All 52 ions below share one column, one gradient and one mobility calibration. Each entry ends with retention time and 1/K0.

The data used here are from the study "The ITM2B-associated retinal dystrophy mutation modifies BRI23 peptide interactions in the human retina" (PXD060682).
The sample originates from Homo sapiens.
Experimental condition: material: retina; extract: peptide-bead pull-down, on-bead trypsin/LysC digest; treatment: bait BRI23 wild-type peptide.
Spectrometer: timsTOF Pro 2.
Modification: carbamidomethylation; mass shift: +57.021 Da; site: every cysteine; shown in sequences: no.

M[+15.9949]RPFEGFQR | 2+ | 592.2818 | 15.6 min | 0.881
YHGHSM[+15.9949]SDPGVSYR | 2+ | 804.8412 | 9.8 min | 1.035
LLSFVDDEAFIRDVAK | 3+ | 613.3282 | 39.9 min | 0.886
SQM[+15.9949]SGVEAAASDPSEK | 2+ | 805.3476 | 8.8 min | 1.024
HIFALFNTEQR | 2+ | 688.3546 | 30.3 min | 1.008
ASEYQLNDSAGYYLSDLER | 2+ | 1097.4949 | 35.6 min | 1.235
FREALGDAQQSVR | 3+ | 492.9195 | 13.4 min | 0.825
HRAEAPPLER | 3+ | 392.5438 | 7.3 min | 0.748
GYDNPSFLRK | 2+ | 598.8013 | 16.5 min | 0.926
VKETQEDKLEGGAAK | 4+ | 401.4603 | 6.4 min | 0.756
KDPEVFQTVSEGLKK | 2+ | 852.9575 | 22.9 min | 1.161
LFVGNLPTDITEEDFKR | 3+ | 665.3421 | 35.2 min | 0.900
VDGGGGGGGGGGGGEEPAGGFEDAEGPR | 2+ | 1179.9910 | 16.3 min | 1.209
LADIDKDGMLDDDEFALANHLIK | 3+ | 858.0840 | 37.3 min | 1.093
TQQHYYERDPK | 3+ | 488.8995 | 5.9 min | 0.768
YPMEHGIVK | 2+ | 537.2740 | 13.1 min | 0.871
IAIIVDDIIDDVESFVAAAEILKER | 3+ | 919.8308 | 42.6 min | 1.183
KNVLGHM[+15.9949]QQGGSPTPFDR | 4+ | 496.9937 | 13.1 min | 0.860
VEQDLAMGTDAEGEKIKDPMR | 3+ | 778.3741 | 20.5 min | 0.962
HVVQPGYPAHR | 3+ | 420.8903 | 7.6 min | 0.758
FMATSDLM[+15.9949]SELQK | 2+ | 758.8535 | 35.0 min | 1.024
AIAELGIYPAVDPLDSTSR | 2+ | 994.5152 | 38.1 min | 1.191
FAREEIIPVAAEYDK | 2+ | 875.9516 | 28.2 min | 1.111
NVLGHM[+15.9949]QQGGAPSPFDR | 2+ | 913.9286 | 17.9 min | 1.133
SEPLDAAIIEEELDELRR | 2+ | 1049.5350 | 42.1 min | 1.232
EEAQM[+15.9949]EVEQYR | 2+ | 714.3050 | 16.3 min | 0.973
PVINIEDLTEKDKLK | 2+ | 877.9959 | 30.2 min | 1.168
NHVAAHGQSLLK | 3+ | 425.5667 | 7.7 min | 0.804
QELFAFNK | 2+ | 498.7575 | 27.5 min | 0.838
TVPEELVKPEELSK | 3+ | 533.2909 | 23.4 min | 0.886
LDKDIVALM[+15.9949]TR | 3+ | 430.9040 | 32.1 min | 0.760
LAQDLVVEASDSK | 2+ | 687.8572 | 20.7 min | 0.968
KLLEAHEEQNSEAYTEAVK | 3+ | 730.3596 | 14.3 min | 0.902
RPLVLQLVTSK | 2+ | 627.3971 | 30.6 min | 0.955
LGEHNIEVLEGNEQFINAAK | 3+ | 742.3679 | 31.7 min | 0.998
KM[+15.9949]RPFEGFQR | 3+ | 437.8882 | 12.1 min | 0.765
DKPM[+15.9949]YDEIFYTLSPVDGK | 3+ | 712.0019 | 40.0 min | 0.950
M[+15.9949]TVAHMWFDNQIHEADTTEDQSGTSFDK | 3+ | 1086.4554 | 29.3 min | 1.099
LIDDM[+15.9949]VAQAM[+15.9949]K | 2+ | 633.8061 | 30.7 min | 0.935
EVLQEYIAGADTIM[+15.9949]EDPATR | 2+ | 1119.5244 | 38.7 min | 1.229
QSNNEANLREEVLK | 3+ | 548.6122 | 16.9 min | 0.843
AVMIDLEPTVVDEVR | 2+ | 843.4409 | 36.8 min | 1.095
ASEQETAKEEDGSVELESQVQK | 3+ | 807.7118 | 15.5 min | 1.060
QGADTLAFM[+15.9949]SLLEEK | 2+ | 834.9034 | 37.9 min | 1.087
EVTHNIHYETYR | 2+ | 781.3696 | 11.1 min | 1.046
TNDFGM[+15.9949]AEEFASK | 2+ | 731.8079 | 30.0 min | 1.008
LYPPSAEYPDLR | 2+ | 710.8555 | 26.0 min | 1.012
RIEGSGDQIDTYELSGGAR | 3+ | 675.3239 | 20.0 min | 0.936
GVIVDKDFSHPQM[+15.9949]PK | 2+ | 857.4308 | 20.1 min | 1.121
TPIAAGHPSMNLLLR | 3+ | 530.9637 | 30.6 min | 0.877
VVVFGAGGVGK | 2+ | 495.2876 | 21.5 min | 0.829
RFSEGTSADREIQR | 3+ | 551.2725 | 8.7 min | 0.852